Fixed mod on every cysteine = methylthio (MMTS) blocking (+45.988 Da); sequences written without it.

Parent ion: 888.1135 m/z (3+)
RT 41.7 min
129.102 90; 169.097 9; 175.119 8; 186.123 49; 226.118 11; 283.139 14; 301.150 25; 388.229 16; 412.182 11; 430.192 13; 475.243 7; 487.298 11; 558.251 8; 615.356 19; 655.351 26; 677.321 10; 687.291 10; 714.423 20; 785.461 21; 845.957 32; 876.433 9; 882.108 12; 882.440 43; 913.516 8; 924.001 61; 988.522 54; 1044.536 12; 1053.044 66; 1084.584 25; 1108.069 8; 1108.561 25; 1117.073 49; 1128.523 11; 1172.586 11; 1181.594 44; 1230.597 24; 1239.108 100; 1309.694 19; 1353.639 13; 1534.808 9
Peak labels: 175.119: y1 +R | 388.229: y4 +GVG | 487.298: y5 +V | 615.356: y6 +Q | 714.423: y7 +V | 785.461: y8 +A | 913.516: y9 +Q | 1084.584: y11 +GN | 1309.694: y13 +PQ | 655.351: y13++ | 1534.808: y15 +PQ | 845.957: y16++ +R | 924.001: y18++ +GV | 988.522: y19++ +E | 1053.044: y20++ +E | 1117.073: y21++ +Q | 1181.594: y22++ +E | 1239.108: y23++ +D | 186.123: b2 +GK | 301.150: b3 +D | 430.192: b4 +E | 558.251: b5 +Q | 687.291: b6 +E | 1128.523: b10 | 1353.639: b12 +PQ | 677.321: b12++ | 1044.536: y20-NH3++ | 1108.069: y21-H2O++ | 1108.561: y21-NH3++ | 1172.586: y22-H2O++ | 1230.597: y23-NH3++ | 169.097: b2-NH3 | 283.139: b3-H2O | 412.182: b4-H2O | 882.108: p-H2O+++ | 882.440: p-NH3+++ | 226.118: internal PQ
Match: GKDEQEEGVRPQPQGNQAVQVGVGR (firm)
Mods: none; Species: Marchantia polymorpha; Order taken from the database: G1-K2, G8-V9, P11-Q12, P13-Q14, G15-N16, G22-G24

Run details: Sample source (organism): Marchantia polymorpha. Proteins were cut into peptides with trypsin. Fragmentation: HCD; instrument: Orbitrap Exploris 480.